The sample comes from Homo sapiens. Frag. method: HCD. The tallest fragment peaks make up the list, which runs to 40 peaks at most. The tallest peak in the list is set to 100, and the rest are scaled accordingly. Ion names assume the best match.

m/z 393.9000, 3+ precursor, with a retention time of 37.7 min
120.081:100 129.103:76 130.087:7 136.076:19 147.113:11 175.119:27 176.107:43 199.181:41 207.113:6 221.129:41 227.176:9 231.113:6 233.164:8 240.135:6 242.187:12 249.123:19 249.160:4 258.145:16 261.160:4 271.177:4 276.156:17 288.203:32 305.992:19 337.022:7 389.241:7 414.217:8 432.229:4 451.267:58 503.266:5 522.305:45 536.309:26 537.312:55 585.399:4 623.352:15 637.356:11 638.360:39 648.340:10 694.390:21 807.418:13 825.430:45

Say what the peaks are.
175.119 (y1 +R), 288.203 (y2 +I), 451.267 (y3 +Y), 522.305 (y4 +A), 623.352 (y5 +T), 694.390 (y6 +A), 825.430 (y7 +M), 227.176 (b2 +IL), 271.177 (y2-NH3), 807.418 (y7-H2O), 199.181 (a2), 432.229 (internal KMAT), 136.076 (Y immonium)

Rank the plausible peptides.
1. ILKMATAYIR	0.90

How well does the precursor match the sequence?
Theoretical m/z 393.9021; mass error -5.4 ppm.